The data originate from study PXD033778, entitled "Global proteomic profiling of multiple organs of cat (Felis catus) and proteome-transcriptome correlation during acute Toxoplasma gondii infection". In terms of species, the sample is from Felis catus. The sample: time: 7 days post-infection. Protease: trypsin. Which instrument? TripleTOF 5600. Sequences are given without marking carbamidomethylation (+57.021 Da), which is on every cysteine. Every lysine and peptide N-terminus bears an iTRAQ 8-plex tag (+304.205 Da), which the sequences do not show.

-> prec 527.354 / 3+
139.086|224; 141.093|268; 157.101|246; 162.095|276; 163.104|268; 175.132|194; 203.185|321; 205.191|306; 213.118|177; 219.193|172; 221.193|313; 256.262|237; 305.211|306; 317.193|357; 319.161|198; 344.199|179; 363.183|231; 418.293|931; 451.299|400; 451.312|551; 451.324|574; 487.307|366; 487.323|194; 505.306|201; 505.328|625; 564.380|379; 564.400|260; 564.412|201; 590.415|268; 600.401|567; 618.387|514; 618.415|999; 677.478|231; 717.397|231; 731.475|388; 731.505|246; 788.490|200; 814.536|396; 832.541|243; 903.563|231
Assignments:
451.324  y1 +K
564.400  y2 +L
677.478  y3 +I
418.293  b1 +L
505.328  b2 +S
618.415  b3 +L
731.505  b4 +L
832.541  b5 +T
487.323  b2-H2O
600.401  b3-H2O
814.536  b5-H2O
590.415  a3
305.211  tag ion
Assignment: LSLLTAILK (0.99)
Chemical formula: C60[13C]14H134N16[15N]2O18 | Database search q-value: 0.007 | Organism: Felis catus | Order taken from the database: none